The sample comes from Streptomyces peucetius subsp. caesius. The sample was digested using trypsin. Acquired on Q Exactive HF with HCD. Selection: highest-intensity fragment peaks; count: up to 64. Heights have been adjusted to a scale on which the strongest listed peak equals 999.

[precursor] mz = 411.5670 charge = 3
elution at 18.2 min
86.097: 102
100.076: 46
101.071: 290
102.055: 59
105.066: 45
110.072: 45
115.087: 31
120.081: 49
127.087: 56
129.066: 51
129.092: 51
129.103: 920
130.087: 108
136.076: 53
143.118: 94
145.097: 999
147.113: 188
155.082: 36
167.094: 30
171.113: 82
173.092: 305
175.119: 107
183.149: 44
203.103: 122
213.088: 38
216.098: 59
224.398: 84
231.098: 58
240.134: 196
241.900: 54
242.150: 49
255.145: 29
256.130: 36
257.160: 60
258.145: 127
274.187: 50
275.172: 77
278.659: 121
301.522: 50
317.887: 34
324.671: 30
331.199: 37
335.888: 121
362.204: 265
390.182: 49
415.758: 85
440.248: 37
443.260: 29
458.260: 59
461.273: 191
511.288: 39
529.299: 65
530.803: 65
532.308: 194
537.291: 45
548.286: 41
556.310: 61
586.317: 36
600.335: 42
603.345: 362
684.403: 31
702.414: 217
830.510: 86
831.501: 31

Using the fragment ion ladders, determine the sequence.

The precursor m/z of 411.5670 at charge 3+ translates to a neutral mass of 1231.679 Da.

y-ion series, C-terminus onward, starting at 19.018 (water plus a proton):
y1 147.113: +128.095 = K
y2 275.172: +128.059 = Q
y3 362.204: +87.032 = S
y4 461.273: +99.069 = V
y5 532.308: +71.035 = A
y6 603.345: +71.037 = A
y7 702.414: +99.069 = V
y8 830.510: +128.096 = K
Going from the last y ion to the whole peptide (MH+): 402.18 = a stretch of undetermined residues

That gives <402.18>KVAAVSQK; these steps do not settle the rest.

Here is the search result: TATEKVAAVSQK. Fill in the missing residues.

- TATE: calculated 402.175, observed 402.18
Whole peptide: calculated 1231.677 Da, measured 1231.679.

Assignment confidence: 99%
Matched peaks: 101.071 [immonium Q], 102.055 [immonium E], 129.103 [y1-H2O], 130.087 [y1-NH3], 143.118 [VA-CO internal], 145.097 [a2], 147.113 [y1], 155.082 [b2-H2O], 171.113 [VA internal], 173.092 [b2], 203.103 [TE-CO internal], 213.088 [TE-H2O internal], 216.098 [SQ internal], 231.098 [TE internal], 242.150 [VAA internal], 256.130 [b3-H2O], 257.160 [y2-H2O], 258.145 [y2-NH3], 275.172 [y2], 362.204 [y3], 415.758 [y8^2+], 443.260 [y4-H2O], 458.260 [TEKV internal], 461.273 [y4], 530.803 [y10^2+], 532.308 [y5], 586.317 [y6-NH3], 603.345 [y6], 684.403 [y7-H2O], 702.414 [y7], 830.510 [y8]